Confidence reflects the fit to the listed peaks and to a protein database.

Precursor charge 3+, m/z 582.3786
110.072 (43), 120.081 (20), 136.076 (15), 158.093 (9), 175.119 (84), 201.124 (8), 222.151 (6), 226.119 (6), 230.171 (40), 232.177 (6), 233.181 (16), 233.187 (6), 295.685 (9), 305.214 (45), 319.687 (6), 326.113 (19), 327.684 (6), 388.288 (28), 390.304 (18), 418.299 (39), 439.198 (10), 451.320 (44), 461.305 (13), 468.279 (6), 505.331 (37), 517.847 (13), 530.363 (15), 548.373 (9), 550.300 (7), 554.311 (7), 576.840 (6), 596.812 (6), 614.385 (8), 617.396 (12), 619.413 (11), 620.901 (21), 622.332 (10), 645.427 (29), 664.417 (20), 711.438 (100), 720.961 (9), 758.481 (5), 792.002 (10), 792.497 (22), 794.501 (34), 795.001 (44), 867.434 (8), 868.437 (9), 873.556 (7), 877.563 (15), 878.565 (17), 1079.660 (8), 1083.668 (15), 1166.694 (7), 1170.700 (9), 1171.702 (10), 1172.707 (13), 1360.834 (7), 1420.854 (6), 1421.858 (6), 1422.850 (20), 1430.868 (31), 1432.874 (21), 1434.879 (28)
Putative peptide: [TMTpro]-LSPK[TMTpro]PYK[TMTpro] (98%)
Modified residues: a TMTpro tag on the N-terminus, a TMTpro tag on K4 and a TMTpro tag on K7 | Theoretical neutral mass: 1744.1069 Da | Error: +4.1 ppm | Backbone bonds with an ion: 5 of 6 | Observed mass: 1744.114 Da
Peaks accounted for:
Imm-Y: 136.076
intact tag: 305.214
a1: 390.304
b1: 418.299
y1: 451.320
b2: 505.331
b4^2: 517.847
y2: 614.385
internal SPK[TMTpro]: 617.396
y5^2: 620.901
y6^2: 664.417
y3: 711.438

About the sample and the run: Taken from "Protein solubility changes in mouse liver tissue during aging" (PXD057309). Source species: Mus musculus. Conditions of this sample: run type: fraction series; material: liver; fraction: 15. Peptides were produced with trypsin as the protease. The fragmentation method was HCD, and the measurements were made on Orbitrap Exploris 480.